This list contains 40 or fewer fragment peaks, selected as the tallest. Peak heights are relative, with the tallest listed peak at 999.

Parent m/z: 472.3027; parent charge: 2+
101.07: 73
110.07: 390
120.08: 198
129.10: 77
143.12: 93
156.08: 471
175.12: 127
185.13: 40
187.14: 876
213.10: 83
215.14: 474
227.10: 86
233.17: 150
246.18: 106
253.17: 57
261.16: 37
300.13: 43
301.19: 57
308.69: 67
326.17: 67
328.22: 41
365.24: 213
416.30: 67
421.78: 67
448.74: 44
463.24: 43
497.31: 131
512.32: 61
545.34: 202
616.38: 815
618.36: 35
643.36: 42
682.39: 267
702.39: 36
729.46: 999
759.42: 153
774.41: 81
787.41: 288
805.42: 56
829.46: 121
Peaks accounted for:
175.12,y1
416.30,y3
545.34,y4
616.38,y5
308.69,y5^2
729.46,y6
365.24,y6^2
421.78,y7^2
215.14,b2
328.22,b3
187.14,a2
185.13,internal-IA
Suggested sequence: TLIAEIKR
ID confidence: 0.99
Calculated mass: 942.5862 Da
Error: +4.9 ppm
Share of listed intensity explained: 54%
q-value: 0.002
Protein match: Indole-3-glycerol phosphate synthase (trpC, A0A1M6HGS7)
Position in protein: 50-57
Measured neutral mass: 942.591 Da
Specificity: one end was not made by the enzyme
Residues whose order the peaks leave open: I6-K7

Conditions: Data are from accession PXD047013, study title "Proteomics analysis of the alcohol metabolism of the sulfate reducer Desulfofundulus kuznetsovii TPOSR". Sampled organism(s): Desulfofundulus sp. TPOSR. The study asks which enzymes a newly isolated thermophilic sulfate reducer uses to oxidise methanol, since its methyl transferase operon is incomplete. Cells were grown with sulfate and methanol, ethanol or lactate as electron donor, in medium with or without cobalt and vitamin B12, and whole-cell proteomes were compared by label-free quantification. Sample details: strain: TPOSR (DSM 110707); genome: GCF_011393055.1; material: cells; treatment: lactate (20 mM) as electron donor; time: mid-exponential phase. Protein cleavage by trypsin. MS2 spectra: HCD, acquired on Orbitrap Exploris 480.